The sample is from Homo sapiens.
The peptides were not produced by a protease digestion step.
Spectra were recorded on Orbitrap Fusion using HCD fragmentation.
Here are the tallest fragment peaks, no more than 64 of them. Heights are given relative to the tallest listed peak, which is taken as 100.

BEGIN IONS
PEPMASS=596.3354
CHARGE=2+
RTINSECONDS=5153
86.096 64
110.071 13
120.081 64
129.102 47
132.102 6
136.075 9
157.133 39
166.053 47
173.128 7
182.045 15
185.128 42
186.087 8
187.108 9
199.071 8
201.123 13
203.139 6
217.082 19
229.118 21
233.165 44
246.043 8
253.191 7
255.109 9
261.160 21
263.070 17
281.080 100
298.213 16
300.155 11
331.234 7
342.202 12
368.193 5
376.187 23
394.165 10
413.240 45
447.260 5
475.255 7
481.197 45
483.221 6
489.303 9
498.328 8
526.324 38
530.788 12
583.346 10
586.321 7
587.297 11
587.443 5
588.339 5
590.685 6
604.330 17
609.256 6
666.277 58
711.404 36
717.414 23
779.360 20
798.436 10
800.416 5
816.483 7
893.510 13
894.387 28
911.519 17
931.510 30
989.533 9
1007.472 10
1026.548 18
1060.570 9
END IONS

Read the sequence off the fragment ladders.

A precursor at m/z 596.3354 with charge 2+ means a neutral mass of 1190.656 Da.

y series | from C-terminus | start H2O + H+ (19.018):
y1 132.102: +113.084 = L/I
y2 203.139: +71.037 = A
y3 331.234: +128.095 = K
y5 489.303: +158.069 = a gap consistent with A + S, or G + T
y6 604.330: +115.027 = D
y7 717.414: +113.084 = L/I
y8 816.483: +99.069 = V
y9 931.510: +115.027 = D
Step from the last y ion to MH+: 260.15 = a gap consistent with F + L/I

b ladder from the N-terminus, baseline proton = 1.007:
b2 261.160: +260.153 = a gap consistent with F + L/I
b3 376.187: +115.027 = D
b4 475.255: +99.068 = V
b5 588.339: +113.084 = L/I
b ion 989.533: +401.194 = a gap of unknown composition
b ion 1060.570: +71.037 = A
MH+ minus water minus the last b ion: 113.08 = L/I

That gives <gap 260.153>DVLD<gap 158.069>KAL; these steps do not settle the rest. Any L could be I.

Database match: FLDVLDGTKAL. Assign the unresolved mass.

260.153: FL, 260.152 by calculation
158.069: GT, 158.069 by calculation
Peptide mass: 1190.655 Da (calculated).

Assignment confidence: 99%
Interpreted peaks: Imm-L/I = 86.10 | Imm-F = 120.08 | y1 = 132.10 | y2 = 203.14 | a2 = 233.17 | b2 = 261.16 | y3 = 331.23 | b3 = 376.19 | a4 = 447.26 | b4 = 475.26 | y5 = 489.30 | b10^2+ = 530.79 | y6-18 = 586.32 | b5 = 588.34 | y6 = 604.33 | y7 = 717.41 | y8 = 816.48 | y9 = 931.51 | b9 = 989.53 | b10 = 1060.57
Apparently also in the isolation window: ALIDLGQSIDM(+15.99) (2+, m/z 596.30): y1 = 166.05 | b2 = 185.13 | y2 = 281.08 | b3 = 298.21 | y3 = 394.17 | b4 = 413.24 | y4 = 481.20 | b5 = 526.32 | b6 = 583.35 | y5 = 609.26 | y6 = 666.28 | b7 = 711.40 | y7 = 779.36 | b8 = 798.44 | y8 = 894.39 | b9 = 911.52 | y9 = 1007.47 | b10 = 1026.55